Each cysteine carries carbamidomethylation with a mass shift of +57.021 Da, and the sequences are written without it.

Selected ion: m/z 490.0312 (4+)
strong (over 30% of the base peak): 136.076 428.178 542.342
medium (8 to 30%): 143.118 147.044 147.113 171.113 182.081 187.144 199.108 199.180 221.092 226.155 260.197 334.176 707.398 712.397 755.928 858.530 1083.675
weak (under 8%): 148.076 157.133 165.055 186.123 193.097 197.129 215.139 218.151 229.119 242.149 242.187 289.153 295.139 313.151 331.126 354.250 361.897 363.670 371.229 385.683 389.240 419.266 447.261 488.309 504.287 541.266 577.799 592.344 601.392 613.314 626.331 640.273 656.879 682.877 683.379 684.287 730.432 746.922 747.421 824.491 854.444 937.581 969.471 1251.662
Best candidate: YGLLPTNDPKKEIVELK
Probability correct: 99%
Mods: none; Precursor error: +1.3 ppm; Backbone bonds with an ion: 13 of 16; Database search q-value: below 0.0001; Protein: Uncharacterized protein (CCNA_00398, A0A0H3C6R0); Taxon: Caulobacter vibrioides; Precursor neutral mass: 1956.096 Da; Order not fixed by the main ion series: Y1-G2, N7-D8, P9-K10
Assignments: 136.076 immonium Y, 428.178 int PTND, 542.342 y(9) 2+, 755.928 y(13) 2+, 260.197 y(2), 221.092 b(2), 171.113 int GL, 147.113 y(1), 334.176 b(3), 143.118 int GL-CO, 858.530 y(7), 226.155 int PK, 707.398 y(12) 2+, 199.108 int PT, 1083.675 y(9), 193.097 a(2), 504.287 y(13) 3+, 730.432 y(6), 488.309 y(4), 371.229 y(3)-H2O, 656.879 y(11) 2+, 389.240 y(3), 361.897 y(9) 3+, 601.392 y(5), 331.126 int TND, 313.151 int PTN, 242.187 y(2)-H2O, 747.421 y(13)-NH3 2+, 354.250 int PKK, 447.261 b(4), 295.139 int PTN-H2O, 419.266 a(4), 229.119 int VE, 746.922 y(13)-H2O 2+
Probably co-isolated: GALAGKDFDFNLAK, 3+, precursor 489.59. Ions: 218.151 y(2), 242.149 b(3), 592.344 y(5), 854.444 y(7), 969.471 y(8)

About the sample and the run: Derived from Caulobacter vibrioides. Sample conditions: strain: NA1000 derivative; material: cells; extract: anti-FLAG co-immunoprecipitation after formaldehyde crosslinking. The protease used was trypsin. Instrument: Q Exactive Plus (fragmentation by HCD).